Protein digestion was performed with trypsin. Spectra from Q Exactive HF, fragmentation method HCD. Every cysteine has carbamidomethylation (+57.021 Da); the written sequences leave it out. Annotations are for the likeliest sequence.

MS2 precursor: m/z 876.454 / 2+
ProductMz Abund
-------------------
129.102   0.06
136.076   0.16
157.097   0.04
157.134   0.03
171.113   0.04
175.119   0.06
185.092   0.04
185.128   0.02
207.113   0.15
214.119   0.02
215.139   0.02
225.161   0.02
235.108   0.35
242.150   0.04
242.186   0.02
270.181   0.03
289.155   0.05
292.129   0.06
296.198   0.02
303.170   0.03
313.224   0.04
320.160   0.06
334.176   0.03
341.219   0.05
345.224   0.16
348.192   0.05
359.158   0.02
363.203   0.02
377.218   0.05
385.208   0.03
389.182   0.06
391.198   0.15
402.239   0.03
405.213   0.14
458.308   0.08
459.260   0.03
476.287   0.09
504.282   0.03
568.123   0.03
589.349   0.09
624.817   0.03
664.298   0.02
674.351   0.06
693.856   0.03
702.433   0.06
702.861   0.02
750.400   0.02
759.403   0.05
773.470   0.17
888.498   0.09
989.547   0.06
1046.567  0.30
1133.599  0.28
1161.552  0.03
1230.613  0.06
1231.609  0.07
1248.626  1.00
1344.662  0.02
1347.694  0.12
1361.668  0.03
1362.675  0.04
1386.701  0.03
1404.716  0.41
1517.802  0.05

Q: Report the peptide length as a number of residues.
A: The peptide is 17 residues long.

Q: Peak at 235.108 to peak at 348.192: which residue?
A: The separation is 113.084, consistent with leucine or isoleucine (L/I) at residue mass 113.084.

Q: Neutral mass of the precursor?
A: 1750.893 Da, where the mass equals 2 times (m/z − 1.00728).

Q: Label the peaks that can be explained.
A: 175.119 y1, 345.224 y3, 458.308 y4, 589.349 y5, 702.433 y6, 773.470 y7, 888.498 y8, 989.547 y9, 1046.567 y10, 1133.599 y11, 1248.626 y12, 624.817 y12 2+, 1347.694 y13, 674.351 y13 2+, 1404.716 y14, 702.861 y14 2+, 1517.802 y15, 759.403 y15 2+, 235.108 b2, 348.192 b3, 405.213 b4, 504.282 b5, 1230.613 y12-H2O, 1231.609 y12-NH3, 1386.701 y14-H2O, 693.856 y14-H2O 2+, 750.400 y15-H2O 2+, 207.113 a2, 377.218 a4, 476.287 a5, 129.102 GV-CO internal, 157.097 GV internal, 157.134 AI-CO internal, 171.113 IG internal, 185.128 AI internal, 242.150 AIG internal, 270.181 IGV internal, 341.219 AIGV internal, 359.158 GVN(+0.98)S internal, 385.208 IGVN(+0.98) internal, 136.076 Y immonium

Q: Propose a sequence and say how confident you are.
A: YAIGVN(+0.98)SGTDALMIGLR [99%]

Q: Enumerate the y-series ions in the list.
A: y1, y3, y4, y5, y6, y7, y8, y9, y10, y11, y12, y13, y14 and y15.

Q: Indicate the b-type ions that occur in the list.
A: b2, b3, b4 and b5.

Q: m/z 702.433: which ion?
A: The signal at m/z 702.433 corresponds to y6, namely the last 6 residues (LMIGLR), charge 1+.

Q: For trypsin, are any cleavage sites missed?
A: No missed sites.